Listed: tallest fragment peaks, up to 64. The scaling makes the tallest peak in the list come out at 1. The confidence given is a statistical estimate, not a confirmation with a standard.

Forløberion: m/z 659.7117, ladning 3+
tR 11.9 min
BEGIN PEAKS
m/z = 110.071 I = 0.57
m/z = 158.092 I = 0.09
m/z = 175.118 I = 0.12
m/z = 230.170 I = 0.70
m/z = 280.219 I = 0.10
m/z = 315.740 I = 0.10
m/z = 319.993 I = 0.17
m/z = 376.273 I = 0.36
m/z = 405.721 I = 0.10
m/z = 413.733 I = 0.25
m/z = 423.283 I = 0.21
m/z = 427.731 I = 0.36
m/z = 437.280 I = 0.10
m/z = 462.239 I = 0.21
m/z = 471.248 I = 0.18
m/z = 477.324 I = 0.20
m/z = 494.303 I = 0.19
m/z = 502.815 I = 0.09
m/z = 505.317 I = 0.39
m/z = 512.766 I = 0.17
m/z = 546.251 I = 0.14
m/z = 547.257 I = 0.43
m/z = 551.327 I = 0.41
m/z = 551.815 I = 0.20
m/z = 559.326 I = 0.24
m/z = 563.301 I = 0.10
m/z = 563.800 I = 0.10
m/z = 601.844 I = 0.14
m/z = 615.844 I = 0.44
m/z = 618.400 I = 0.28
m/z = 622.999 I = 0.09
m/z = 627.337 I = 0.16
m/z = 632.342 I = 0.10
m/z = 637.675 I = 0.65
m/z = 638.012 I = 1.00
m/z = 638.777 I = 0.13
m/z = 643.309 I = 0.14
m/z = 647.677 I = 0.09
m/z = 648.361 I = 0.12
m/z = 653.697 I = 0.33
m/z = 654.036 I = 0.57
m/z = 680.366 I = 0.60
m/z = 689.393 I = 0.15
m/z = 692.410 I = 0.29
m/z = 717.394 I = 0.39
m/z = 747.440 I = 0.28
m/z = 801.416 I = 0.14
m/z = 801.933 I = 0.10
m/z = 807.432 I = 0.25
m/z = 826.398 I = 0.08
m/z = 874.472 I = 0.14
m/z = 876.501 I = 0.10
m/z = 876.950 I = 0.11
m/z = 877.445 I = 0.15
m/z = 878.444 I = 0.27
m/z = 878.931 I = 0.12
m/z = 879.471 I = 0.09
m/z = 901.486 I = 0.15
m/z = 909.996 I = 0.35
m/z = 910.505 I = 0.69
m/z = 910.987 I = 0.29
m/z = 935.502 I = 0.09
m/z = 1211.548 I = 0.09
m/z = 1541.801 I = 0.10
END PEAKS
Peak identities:
230.170  tag ion
680.366  b8^2+
654.036  parent-NH3^3+
615.844  b7^2+
551.327  b6^2+
505.317  y2
376.273  y1
747.440  y4
618.400  y3
494.303  b5^2+
437.280  b4^2+
Call: (tmt)-K(tmt)ASQNNEEIEK(tmt) (very high, 99%)
PTMs: a TMT 6/10/11-plex tag on the N-terminus, a TMT 6/10/11-plex tag on K1 and a TMT 6/10/11-plex tag on K11
Monoisotopic mass: 1976.1147 Da
Matched intensity: 28%
Backbone bonds with an ion: 7 of 10

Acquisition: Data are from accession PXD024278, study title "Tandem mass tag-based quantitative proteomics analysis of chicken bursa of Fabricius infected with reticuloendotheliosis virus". Organism: Gallus gallus. The sample: strain: specific-pathogen-free chicken; material: bursa of Fabricius; fraction: 5. Digestion was done with trypsin. Setup: Q Exactive Plus, HCD.